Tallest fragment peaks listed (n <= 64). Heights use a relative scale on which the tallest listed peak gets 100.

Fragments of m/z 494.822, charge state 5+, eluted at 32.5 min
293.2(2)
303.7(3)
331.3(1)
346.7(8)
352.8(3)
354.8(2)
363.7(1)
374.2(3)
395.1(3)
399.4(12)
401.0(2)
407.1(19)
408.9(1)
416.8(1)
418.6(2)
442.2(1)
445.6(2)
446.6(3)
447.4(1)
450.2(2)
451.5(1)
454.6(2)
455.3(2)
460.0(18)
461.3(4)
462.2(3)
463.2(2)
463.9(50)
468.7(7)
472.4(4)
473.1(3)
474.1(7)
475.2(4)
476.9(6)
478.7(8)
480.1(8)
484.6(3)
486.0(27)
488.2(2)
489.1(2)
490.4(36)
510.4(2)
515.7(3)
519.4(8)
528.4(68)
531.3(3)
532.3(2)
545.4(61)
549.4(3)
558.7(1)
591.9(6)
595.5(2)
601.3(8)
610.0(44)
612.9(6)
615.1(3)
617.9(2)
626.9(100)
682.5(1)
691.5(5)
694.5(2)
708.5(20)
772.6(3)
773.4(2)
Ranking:
* [+229.1629]-DNSHNEYYYEEAEHERR (fairly high)
Explained intensity: 64%
Bond coverage: 4 of 16
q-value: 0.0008
Taxon: Mus musculus
Precursor neutral mass: 2469.074 Da
Fragment annotation: b8++ (626.9), y8++ (528.4), b7++ (545.4), b6++ or y7++ (463.9), y9++ (610.0), b9++ (708.5), y9+++ (407.1), y3 (460.0), b5++ or y6++ (399.4), y8-H2O++ (519.4), y10++ (691.5)

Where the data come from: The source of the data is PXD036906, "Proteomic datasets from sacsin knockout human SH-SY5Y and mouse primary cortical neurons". Origin (species): Mus musculus. Peptides were generated by digestion with trypsin. Method used for fragmentation: CID. Fragments were measured at unit resolution, so match them within 0.5 m/z.